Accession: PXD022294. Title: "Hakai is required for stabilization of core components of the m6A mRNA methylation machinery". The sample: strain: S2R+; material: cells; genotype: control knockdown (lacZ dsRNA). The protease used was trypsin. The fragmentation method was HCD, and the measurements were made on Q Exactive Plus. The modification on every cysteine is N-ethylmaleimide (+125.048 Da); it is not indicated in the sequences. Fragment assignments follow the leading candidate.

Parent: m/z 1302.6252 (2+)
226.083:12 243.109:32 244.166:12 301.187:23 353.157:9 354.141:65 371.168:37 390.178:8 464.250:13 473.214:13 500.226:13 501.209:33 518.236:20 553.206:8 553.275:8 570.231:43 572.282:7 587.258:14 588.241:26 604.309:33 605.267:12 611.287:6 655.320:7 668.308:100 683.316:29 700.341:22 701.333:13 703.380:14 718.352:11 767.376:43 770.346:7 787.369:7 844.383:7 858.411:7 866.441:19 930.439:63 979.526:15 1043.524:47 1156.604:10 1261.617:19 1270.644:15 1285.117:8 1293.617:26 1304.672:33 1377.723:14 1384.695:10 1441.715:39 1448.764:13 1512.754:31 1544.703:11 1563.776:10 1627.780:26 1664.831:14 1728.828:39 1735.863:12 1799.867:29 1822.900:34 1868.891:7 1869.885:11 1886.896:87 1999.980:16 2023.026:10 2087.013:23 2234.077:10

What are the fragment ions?
y2 +PK 244.166, y3 +G 301.187, y4 +Y 464.250, y5 +M[Oxidation] 611.287, y6 +G 668.308, y7 +V 767.376, y8 +Y 930.439, y9 +L 1043.524, y10 +I 1156.604, y11 +N 1270.644, y12 +N 1384.695, y13 +G 1441.715, y14 +A 1512.754, y15 +D 1627.780, y16 +T 1728.828, y17 +A 1799.867, y18 +S 1886.896, y19 +I 1999.980, y20 +S 2087.013, y21 +F 2234.077, b2 +QN 243.109, b3 +Q 371.168, b4 +F 518.236, b5 +S 605.267, b6 +I 718.352, y6-CH4SO 604.309, y7-CH4SO 703.380, y8-CH4SO 866.441, y9-CH4SO 979.526, y13-CH4SO 1377.723, y15-CH4SO 1563.776, y16-CH4SO 1664.831, y17-CH4SO 1735.863, y18-CH4SO 1822.900, y18-H2O 1868.891, y18-NH3 1869.885, y20-CH4SO 2023.026, b2-NH3 226.083, b3-H2O 353.157, b3-NH3 354.141, b4-H2O 500.226, b4-NH3 501.209, b5-H2O 587.258, b5-NH3 588.241, b6-H2O 700.341, b7-H2O 787.369, b8-H2O 858.411, b15-NH3 1544.703, prec-H2O++ 1293.617, NQF internal 390.178

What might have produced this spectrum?
QNQFSISATDAGNNILYVGM[Oxidation]YGPK
Probability correct: 0.99
Competing matches: none in contention

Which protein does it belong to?
Filamin-A (cher, Q9VEN1), residues 2139 to 2162 (not unique: other genes encoding it, 2).